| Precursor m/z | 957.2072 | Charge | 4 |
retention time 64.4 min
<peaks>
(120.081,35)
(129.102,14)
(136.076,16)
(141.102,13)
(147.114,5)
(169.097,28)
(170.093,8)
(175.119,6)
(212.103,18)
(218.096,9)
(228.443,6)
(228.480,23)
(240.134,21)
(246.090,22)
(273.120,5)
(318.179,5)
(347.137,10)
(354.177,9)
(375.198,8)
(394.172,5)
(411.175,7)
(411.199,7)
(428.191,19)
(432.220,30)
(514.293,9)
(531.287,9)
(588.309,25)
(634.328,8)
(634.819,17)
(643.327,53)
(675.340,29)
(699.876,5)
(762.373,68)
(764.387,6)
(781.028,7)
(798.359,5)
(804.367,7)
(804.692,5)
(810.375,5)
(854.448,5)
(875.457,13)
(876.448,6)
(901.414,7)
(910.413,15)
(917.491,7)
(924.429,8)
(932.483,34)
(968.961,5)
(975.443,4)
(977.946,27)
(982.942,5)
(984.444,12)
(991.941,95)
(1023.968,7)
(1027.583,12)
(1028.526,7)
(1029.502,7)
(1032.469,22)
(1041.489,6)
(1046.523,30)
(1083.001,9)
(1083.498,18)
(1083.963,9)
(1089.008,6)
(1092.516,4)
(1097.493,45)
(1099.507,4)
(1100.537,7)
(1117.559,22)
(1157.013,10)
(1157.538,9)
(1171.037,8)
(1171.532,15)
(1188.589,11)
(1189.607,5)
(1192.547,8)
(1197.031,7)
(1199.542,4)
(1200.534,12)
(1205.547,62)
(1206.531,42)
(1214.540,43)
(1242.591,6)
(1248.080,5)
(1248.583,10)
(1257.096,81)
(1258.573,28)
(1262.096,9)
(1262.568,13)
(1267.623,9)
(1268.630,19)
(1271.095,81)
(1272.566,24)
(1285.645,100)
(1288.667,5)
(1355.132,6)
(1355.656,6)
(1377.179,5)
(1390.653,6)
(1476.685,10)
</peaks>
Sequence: NMTPGQNREQRESGFSYPNFSLPAANGLSSGVGGGGGK
Conf.: very strong
Other candidates: none found
Mods: none | Formula: C161H249N51O56S | Calculated monoisotopic mass: 3824.7925 Da | Matched intensity: 68% | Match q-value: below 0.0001 | From protein: Nuclear pore complex protein Nup153 (NUP153, P49790) | Residues: 411-448 | Protein's organism: Homo sapiens | Order taken from the database: N1-M2, P4-S16, P18-N19
Annotated peaks:
- 147.114: y1
- 318.179: y4
- 375.198: y5
- 432.220: y6
- 531.287: y7
- 588.309: y8
- 675.340: y9
- 762.373: y10
- 875.457: y11
- 932.483: y12
- 1046.523: y13
- 1117.559: y14
- 1188.589: y15
- 1285.645: y16
- 643.327: y16 2+
- 699.876: y17 2+
- 246.090: b2
- 347.137: b3
- 910.413: b16 2+
- 991.941: b17 2+
- 1097.493: b19 2+
- 1171.037: b20 2+
- 781.028: b20 3+
- 1214.540: b21 2+
- 1271.095: b22 2+
- 1355.132: b24 2+
- 1390.653: b25 2+
- 984.444: b27 3+
- 129.102: y1-H2O
- 1028.526: y13-H2O
- 1029.502: y13-NH3
- 1100.537: y14-NH3
- 1267.623: y16-H2O
- 1268.630: y16-NH3
- 634.328: y16-H2O 2+
- 634.819: y16-NH3 2+
- 1248.583: y27-H2O 2+
- 901.414: b16-H2O 2+
- 982.942: b17-H2O 2+
- 1205.547: b21-H2O 2+
- 1262.096: b22-H2O 2+
- 1262.568: b22-NH3 2+
- 218.096: a2
- 141.102: int(PA-CO)
- 169.097: int(PA)
- 212.103: int(PN)
- 240.134: int(PAA)
- 354.177: int(PAAN)
- 411.199: int(PAANG)
- 120.081: imm F
- 136.076: imm Y
- 1171.532: b20 2+ iso1

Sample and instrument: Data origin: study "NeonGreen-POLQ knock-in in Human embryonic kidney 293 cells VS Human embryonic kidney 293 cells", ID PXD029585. The sample material stems from Homo sapiens. Pull-down of endogenously NeonGreen-tagged DNA polymerase theta (Polθ) from nuclear extracts of HEK-293T knock-in cells to identify its binding partners, compared with the same beads incubated in extracts of untagged parental HEK cells. The study addresses how Polθ repairs DNA double-strand breaks in mitosis and interacts with homologous recombination proteins; three independent experiments were analysed. The digestion used trypsin. Instrument used: Orbitrap Exploris 480. Fragmentation used: HCD.